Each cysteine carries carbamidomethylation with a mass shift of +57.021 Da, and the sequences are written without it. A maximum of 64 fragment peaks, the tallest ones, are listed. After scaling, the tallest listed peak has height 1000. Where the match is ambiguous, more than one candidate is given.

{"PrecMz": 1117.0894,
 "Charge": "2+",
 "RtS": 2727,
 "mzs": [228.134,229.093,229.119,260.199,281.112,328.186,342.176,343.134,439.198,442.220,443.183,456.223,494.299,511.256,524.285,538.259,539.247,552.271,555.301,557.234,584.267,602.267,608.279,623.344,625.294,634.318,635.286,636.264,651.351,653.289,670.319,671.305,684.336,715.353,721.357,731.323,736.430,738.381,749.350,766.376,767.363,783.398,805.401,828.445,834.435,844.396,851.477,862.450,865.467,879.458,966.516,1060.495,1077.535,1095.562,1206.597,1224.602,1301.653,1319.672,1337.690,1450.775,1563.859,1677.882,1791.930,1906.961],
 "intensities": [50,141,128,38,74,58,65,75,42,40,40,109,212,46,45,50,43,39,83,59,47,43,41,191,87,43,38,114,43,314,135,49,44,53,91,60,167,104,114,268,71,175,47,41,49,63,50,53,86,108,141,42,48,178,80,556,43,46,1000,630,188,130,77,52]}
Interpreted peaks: 260.199 [y2+], 494.299 [y4+], 623.344 [y5+], 736.430 [y6+], 865.467 [y7+], 966.516 [y8+], 1095.562 [y9+], 1224.602 [y10+], 1337.690 [y11+], 1450.775 [y12+], 1563.859 [y13+], 1677.882 [y14+], 1791.930 [y15+], 229.119 [b2+], 328.186 [b3+], 670.319 [b6+], 783.398 [b7+], 1206.597 [y10-H2O+], 1319.672 [y11-H2O+], 538.259 [b5-H2O+], 539.247 [b5-NH3+], 653.289 [b6-NH3+], 766.376 [b7-NH3+], 879.458 [b8-NH3+], 228.134 [int NL], 229.093 [int NN], 342.176 [int NNL], 456.223 [int NNNL]
Peptide matches:
1) IDVNNNLIIEETEIESFLK (prob. 0.99)
Modifications: none
Elemental formula: C99H161N23O35
Precursor error: +5.2 ppm
Matched intensity: 72%
Backbone bonds with an ion: 15 of 18
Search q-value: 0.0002
Measured neutral mass: 2232.164 Da

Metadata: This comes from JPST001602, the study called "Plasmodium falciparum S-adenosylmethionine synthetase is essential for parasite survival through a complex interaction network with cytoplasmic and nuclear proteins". Recorded for this sample: organism: Plasmodium falciparum; strain: NF54; extract: streptavidin pull-down of biotinylated proteins; method: nanoLC-MS/MS Orbitrap Exploris 480 DDA positive mode. Protease used: trypsin. Fragmentation: HCD.